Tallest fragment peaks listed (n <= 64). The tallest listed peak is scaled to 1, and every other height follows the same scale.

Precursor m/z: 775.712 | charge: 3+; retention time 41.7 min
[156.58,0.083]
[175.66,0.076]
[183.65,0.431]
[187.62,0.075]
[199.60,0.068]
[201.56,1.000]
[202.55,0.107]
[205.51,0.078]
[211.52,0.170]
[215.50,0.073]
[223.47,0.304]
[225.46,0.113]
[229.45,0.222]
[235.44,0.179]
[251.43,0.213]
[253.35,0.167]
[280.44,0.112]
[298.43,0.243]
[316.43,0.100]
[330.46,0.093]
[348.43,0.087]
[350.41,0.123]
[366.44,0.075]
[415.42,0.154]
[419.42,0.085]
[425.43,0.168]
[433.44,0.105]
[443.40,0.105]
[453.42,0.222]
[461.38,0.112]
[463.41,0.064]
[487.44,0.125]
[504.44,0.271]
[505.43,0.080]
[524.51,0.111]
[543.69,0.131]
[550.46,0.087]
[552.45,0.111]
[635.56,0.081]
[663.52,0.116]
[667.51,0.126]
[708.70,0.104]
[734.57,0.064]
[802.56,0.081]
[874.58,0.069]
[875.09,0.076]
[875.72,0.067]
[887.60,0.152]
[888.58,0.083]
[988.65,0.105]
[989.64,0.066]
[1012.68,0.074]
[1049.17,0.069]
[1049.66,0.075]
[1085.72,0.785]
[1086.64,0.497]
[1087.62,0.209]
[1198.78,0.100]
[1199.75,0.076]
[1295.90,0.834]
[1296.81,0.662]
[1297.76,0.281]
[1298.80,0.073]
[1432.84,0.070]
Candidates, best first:
1) EVSYVSLDHPIPTGYYPTMR (confidence 99%)
Mods: none
Molecular formula: C106H157N25O32S
Calculated mass: 2324.1147 Da
Intensity explained: 42%
Protein: Hexamerin 70b (Hex70b, Q6J4Q1)
Protein positions: 280-299
Protein's organism: Apis mellifera
Order not fixed by the main ion series: E1-V2, Y4-V5, S6-D8, G14-Y15, P17-R20
Matched peaks: {"y4": 504.44, "y5 +Y": 667.51, "y7 +GY": 887.60, "y8 +T": 988.65, "y9 +P": 1085.72, "y9++": 543.69, "y10 +I": 1198.78, "y11 +P": 1295.90, "y12 +H": 1432.84, "y15++ +SLD": 874.58, "y18++ +SYV": 1049.17, "b3 +EVS": 316.43, "y4-NH3": 487.44, "b4-H2O": 461.38, "b9-H2O": 1012.68, "a5": 550.46, "y4 M+1": 505.43, "y7 M+1": 888.58, "y8 M+1": 989.64, "y9 M+1": 1086.64, "y10 M+1": 1199.75, "y11 M+1": 1296.81}

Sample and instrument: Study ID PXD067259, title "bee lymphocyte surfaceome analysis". The origin of the sample is Apis mellifera. Recorded for this sample: material: hemocytes; extract: cell-surface tryptic shaving peptides. Peptides were generated by digestion with trypsin. Note that the data were acquired on Orbitrap Exploris 240 with HCD fragmentation. Fragment masses are of low resolution, good to about 0.5 m/z.